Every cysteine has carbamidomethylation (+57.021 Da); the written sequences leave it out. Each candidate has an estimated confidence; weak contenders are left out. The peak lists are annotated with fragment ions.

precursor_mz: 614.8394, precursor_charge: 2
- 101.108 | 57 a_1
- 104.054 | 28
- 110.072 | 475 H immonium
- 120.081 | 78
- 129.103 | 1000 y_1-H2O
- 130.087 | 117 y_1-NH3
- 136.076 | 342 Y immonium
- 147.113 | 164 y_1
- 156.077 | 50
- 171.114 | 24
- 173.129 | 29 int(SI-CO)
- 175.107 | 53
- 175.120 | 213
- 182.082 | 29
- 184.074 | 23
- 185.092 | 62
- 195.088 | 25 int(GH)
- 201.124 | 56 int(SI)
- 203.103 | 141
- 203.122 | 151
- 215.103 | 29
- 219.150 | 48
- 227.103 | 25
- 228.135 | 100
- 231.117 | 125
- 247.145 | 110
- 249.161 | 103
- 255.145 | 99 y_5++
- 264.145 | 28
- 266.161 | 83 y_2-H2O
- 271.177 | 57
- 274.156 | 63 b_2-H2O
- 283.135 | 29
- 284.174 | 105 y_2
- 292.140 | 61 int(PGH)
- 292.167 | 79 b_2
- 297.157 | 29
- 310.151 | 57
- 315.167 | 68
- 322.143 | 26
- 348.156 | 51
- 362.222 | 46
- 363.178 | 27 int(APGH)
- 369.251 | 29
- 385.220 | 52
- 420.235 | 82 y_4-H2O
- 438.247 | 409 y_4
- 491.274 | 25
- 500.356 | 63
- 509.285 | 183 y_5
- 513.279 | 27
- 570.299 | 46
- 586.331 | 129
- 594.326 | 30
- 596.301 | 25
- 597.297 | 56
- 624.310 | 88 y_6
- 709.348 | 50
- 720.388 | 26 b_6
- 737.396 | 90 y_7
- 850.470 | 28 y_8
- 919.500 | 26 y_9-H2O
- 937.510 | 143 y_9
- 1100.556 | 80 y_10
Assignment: KYSILDAPGHK (prob. 99%)
Formula: C56H89N15O16 | Mass error: +2.5 ppm | Intensity explained: 63% | Bond coverage: 9 of 10 | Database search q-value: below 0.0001

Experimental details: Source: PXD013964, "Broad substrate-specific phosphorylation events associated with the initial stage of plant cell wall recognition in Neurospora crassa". In terms of species, the sample is from Neurospora crassa. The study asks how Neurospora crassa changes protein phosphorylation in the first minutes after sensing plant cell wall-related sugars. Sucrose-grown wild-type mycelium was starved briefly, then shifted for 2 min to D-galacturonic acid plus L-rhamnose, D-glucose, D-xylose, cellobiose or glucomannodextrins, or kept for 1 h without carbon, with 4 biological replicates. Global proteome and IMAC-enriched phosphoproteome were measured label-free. Conditions of this sample: strain: FGSC 2489; genotype: wild type; medium: Vogel's salts, pre-grown on 2% sucrose; treatment: D-xylose; dose: 2 mM; time: 2 minute. Enzyme used for proteolysis: trypsin. The experiment used Q Exactive as its mass spectrometer.